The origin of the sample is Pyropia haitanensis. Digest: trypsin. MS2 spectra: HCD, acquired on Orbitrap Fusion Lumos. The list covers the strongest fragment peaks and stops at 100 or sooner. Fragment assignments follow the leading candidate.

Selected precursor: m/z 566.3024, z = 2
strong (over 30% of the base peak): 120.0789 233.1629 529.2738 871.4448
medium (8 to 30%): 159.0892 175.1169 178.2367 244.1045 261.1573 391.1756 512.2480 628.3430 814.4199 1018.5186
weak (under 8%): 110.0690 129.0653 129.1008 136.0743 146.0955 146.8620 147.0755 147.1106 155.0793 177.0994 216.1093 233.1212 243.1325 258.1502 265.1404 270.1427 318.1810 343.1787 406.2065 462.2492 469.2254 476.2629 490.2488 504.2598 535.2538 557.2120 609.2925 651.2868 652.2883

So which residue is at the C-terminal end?
Arginine [R].

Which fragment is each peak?
y1 at 175.1169, y5 at 529.2738, y5^2+ at 265.1404, y6 at 628.3430, y7 at 814.4199, y8 at 871.4448, y9 at 1018.5186, b2 at 261.1573, b3 at 318.1810, b4 at 504.2598, y5-17 at 512.2480, a2 at 233.1629, a4 at 476.2629, int GA at 129.0653, int GWV at 343.1787, int FGW at 391.1756, int FGWV at 490.2488, immonium F at 120.0789, immonium W at 159.0892

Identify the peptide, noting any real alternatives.
IFGWVPGAER
Match probability: 99%

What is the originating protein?
Uncharacterized protein (I4F81_010588, A0ACC3CE24, Pyropia yezoensis), residues 136 to 145.

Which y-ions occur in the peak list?
y1, y5, y6, y7, y8 and y9.

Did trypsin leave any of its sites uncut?
Zero missed sites.

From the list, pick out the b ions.
b2, b3 and b4.